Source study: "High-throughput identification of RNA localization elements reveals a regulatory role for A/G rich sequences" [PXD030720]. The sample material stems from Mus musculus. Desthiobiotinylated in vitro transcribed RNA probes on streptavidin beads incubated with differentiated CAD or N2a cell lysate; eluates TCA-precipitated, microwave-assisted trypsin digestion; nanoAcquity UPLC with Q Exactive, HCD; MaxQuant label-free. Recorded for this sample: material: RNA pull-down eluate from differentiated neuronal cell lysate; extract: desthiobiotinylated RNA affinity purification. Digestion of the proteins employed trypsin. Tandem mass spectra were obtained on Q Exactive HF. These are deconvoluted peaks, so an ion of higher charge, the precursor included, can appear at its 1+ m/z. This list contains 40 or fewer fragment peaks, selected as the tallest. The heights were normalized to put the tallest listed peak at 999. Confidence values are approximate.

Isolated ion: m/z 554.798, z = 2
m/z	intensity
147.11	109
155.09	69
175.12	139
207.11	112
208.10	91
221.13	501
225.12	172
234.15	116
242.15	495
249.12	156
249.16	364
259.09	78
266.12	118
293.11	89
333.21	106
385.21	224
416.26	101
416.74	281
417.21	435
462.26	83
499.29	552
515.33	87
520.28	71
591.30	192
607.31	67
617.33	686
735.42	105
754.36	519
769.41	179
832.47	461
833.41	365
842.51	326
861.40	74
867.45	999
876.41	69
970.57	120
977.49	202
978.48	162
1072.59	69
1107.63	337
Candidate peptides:
- LQLYEEVSK (very high, 99%)
Modified residues: none | Molecular formula: C50H81N11O17 | Backbone bonds with an ion: 7 of 8 | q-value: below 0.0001 | Neutral mass: 1107.581 Da | Order taken from the database: L1-Q2
Fragment matches: 147.11 y1; 225.12 b2-NH3; 234.15 y2; 242.15 b2; 333.21 y3; 462.26 y4; 591.30 y5; 754.36 y6; 867.45 y7; 977.49 y8-H2O; 978.48 y8-NH3